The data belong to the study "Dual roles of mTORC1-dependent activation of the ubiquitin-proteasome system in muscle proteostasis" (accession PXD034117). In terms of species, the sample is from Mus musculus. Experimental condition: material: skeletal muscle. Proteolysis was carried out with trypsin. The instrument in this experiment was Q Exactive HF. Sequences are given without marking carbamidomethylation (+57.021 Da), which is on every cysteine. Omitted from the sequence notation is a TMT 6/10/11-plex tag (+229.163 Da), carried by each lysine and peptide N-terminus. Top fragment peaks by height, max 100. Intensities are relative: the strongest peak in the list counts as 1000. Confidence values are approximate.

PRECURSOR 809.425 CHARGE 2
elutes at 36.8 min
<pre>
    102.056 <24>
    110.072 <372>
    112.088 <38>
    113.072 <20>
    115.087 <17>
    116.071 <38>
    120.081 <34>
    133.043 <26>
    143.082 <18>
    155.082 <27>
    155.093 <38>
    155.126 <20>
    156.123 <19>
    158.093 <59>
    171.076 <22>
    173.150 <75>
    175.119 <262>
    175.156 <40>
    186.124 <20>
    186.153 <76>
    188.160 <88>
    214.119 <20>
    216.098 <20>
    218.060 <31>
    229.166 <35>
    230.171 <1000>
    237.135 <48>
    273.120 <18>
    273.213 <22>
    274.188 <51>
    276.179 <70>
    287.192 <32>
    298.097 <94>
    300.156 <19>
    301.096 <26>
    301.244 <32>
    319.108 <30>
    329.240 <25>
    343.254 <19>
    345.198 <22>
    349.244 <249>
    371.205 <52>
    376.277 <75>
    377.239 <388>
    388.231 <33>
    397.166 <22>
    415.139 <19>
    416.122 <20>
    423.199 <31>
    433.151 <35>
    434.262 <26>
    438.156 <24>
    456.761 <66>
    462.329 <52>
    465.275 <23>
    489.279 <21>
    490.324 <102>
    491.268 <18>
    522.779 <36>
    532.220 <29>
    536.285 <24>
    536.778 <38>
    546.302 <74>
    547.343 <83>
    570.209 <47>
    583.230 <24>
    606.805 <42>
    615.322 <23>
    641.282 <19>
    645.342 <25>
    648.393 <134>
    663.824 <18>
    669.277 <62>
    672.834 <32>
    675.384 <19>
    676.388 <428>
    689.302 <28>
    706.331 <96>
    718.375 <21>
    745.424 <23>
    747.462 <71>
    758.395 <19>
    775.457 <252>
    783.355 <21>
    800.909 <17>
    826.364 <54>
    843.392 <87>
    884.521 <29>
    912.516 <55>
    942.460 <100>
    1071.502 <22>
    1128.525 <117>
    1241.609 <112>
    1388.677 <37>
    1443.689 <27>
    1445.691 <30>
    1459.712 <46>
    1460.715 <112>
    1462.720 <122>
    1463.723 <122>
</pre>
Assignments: [(102.06, "E immonium"), (110.07, "H immonium"), (112.09, "R-NH3 immonium"), (120.08, "F immonium"), (133.04, "C(cam) immonium"), (158.09, "y1-NH3"), (175.12, "y1"), (186.12, "NV-CO internal"), (214.12, "NV internal"), (216.10, "TN internal"), (218.06, "CG internal"), (230.17, "whole tag"), (237.14, "VH internal"), (273.12, "GTN internal"), (274.19, "y2"), (298.10, "HC internal"), (300.16, "LGE internal"), (301.10, "CGT-H2O internal"), (319.11, "CGT internal"), (349.24, "a1"), (371.21, "y3-NH3"), (377.24, "b1"), (388.23, "y3"), (397.17, "VHC internal"), (423.20, "GEVH internal"), (433.15, "CGTN internal"), (456.76, "b6 2+"), (462.33, "a2"), (489.28, "y4"), (490.32, "b2"), (536.78, "b7 2+"), (546.30, "y5"), (547.34, "b3"), (606.81, "b9-H2O 2+"), (648.39, "a4"), (663.82, "b10-H2O 2+"), (672.83, "b10 2+"), (676.39, "b4"), (689.30, "y6-NH3"), (706.33, "y6"), (747.46, "a5"), (775.46, "b5"), (800.91, "precursor-NH3 2+"), (826.36, "y7-NH3"), (843.39, "y7"), (884.52, "a6"), (912.52, "b6"), (942.46, "y8"), (1071.50, "y9"), (1128.53, "y10"), (1241.61, "y11")]
Best match: FLGEVHCGTNVR - 0.99
Mods: only the fixed ones | Elemental formula: C67[13C]4H113N20[15N]O20S | Explained intensity: 74% | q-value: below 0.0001 | From protein: Protein-arginine deiminase type-2 (Padi2, Q08642) | Protein positions: 649-660 | Taxon: Mus musculus | Precursor neutral mass: 1616.835 Da | Order taken from the database: none